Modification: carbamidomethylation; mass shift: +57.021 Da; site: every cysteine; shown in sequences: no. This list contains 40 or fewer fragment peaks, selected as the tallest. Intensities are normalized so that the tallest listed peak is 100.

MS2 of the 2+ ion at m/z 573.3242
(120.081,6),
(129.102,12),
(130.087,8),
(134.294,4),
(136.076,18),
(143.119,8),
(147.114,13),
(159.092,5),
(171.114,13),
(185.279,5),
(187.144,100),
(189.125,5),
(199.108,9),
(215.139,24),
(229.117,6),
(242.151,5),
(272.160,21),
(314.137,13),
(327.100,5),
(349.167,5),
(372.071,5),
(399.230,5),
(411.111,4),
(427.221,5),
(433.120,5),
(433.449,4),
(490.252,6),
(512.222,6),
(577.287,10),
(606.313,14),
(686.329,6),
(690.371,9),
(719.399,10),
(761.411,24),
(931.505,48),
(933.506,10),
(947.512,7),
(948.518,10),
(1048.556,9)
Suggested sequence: TLGLALSDEVK
Confidence: 99%
Elemental formula: C50H88N12O18; Error: -0.1 ppm; Backbone bonds with an ion: 7 of 10; Source protein: Aminopeptidase (AO090023000645, Q2UGZ9); Position in protein: 757-767; Precursor neutral mass: 1144.634 Da
Annotation: a2 at 187.14; y9 at 931.51; y7 at 761.41; b2 at 215.14; b3 at 272.16; y1 at 147.11; int. LG at 171.11; y1-H2O at 129.10; y5 at 577.29; y6 at 690.37; y1-NH3 at 130.09; int. LG-CO at 143.12; int. EV at 229.12; y4 at 490.25; int. GLA at 242.15

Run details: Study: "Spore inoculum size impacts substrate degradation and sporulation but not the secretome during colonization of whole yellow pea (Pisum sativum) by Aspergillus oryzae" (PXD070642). Organisms in this study: Lathyrus oleraceus and Aspergillus oryzae RIB40. Enzyme: trypsin. Tandem mass spectra were obtained on Orbitrap Exploris 480.